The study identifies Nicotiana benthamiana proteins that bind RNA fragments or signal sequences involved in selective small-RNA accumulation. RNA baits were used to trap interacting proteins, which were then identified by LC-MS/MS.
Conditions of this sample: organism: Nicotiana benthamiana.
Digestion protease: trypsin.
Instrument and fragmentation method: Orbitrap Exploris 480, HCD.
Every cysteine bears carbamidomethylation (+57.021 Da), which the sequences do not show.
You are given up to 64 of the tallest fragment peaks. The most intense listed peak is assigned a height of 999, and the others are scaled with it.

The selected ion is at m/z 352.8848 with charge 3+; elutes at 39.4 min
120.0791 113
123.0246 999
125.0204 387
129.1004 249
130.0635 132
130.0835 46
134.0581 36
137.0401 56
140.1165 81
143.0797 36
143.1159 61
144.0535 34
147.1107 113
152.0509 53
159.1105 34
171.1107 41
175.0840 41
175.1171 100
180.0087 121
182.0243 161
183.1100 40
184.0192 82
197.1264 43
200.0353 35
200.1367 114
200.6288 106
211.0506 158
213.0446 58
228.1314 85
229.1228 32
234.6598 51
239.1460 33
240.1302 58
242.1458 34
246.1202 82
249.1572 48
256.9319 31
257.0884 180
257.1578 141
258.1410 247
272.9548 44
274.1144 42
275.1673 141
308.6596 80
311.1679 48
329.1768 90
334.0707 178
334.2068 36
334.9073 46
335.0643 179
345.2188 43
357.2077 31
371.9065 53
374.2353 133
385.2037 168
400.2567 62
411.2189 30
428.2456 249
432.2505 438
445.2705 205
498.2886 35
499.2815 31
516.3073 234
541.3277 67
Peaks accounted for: 147.1107 y1, 275.1673 y2, 374.2353 y3, 445.2705 y4, 516.3073 y5, 200.1367 b2, 329.1768 b3, 428.2456 b4, 541.3277 b5, 129.1004 y1-H2O, 130.0835 y1-NH3, 257.1578 y2-H2O, 258.1410 y2-NH3, 357.2077 y3-NH3, 499.2815 y5-NH3, 183.1100 b2-NH3, 311.1679 b3-H2O, 411.2189 b4-NH3, 242.1458 int. AAV
Ranked matches:
1. AKEVIAAVQK	0.99
Monoisotopic mass: 1055.6339 Da | Precursor error: -1.3 ppm | Intensity explained: 31% | Bond coverage: 8 of 9 | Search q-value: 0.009 | Stretches of unproven order: A1-K2